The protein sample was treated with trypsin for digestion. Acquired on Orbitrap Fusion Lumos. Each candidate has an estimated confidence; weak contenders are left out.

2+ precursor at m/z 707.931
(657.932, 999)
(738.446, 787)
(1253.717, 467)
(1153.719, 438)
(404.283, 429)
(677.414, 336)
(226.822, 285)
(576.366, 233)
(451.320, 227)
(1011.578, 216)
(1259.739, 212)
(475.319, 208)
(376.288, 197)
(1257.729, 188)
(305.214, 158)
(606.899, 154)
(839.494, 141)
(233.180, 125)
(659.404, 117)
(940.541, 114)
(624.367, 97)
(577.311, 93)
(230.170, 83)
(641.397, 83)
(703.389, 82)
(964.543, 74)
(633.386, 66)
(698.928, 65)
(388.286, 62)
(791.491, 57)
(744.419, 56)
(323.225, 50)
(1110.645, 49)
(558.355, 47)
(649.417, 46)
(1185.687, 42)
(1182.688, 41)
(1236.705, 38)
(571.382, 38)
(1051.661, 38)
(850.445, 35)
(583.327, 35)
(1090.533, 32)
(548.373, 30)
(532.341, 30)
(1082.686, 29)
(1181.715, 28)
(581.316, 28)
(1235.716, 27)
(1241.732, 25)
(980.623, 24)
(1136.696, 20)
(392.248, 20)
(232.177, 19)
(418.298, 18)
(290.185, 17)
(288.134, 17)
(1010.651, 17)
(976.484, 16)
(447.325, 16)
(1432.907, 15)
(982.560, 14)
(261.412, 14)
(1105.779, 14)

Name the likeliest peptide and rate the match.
{"[TMTpro]-VATTPW[Trp->Kynurenin]K[TMTpro]": "90%"}

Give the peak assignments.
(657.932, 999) [unknown]
(738.446, 787) [y3]
(1253.717, 467) [unknown]
(1153.719, 438) [unknown]
(404.283, 429) [b1]
(677.414, 336) [b4]
(226.822, 285) [unknown]
(576.366, 233) [b3]
(451.320, 227) [y1]
(1011.578, 216) [y6]
(1259.739, 212) [unknown]
(475.319, 208) [b2]
(376.288, 197) [a1]
(1257.729, 188) [unknown]
(305.214, 158) [cleaved tag]
(606.899, 154) [unknown]
(839.494, 141) [y4]
(233.180, 125) [unknown]
(659.404, 117) [b4-H2O]
(940.541, 114) [y5]
(624.367, 97) [y2-NH3]
(577.311, 93) [unknown]
(230.170, 83) [unknown]
(641.397, 83) [y2]
(703.389, 82) [unknown]
(964.543, 74) [b6]
(633.386, 66) [unknown]
(698.928, 65) [prec-H2O++]
(388.286, 62) [unknown]
(791.491, 57) [unknown]
(744.419, 56) [unknown]
(323.225, 50) [unknown]
(1110.645, 49) [unknown]
(558.355, 47) [b3-H2O]
(649.417, 46) [a4]
(1185.687, 42) [unknown]
(1182.688, 41) [unknown]
(1236.705, 38) [unknown]
(571.382, 38) [unknown]
(1051.661, 38) [unknown]
(850.445, 35) [unknown]
(583.327, 35) [unknown]
(1090.533, 32) [unknown]
(548.373, 30) [a3]
(532.341, 30) [unknown]
(1082.686, 29) [unknown]
(1181.715, 28) [unknown]
(581.316, 28) [unknown]
(1235.716, 27) [unknown]
(1241.732, 25) [unknown]
(980.623, 24) [unknown]
(1136.696, 20) [unknown]
(392.248, 20) [unknown]
(232.177, 19) [unknown]
(418.298, 18) [unknown]
(290.185, 17) [unknown]
(288.134, 17) [internal PW[Trp->Kynurenin]]
(1010.651, 17) [unknown]
(976.484, 16) [unknown]
(447.325, 16) [a2]
(1432.907, 15) [unknown]
(982.560, 14) [unknown]
(261.412, 14) [unknown]
(1105.779, 14) [unknown]

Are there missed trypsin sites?
No.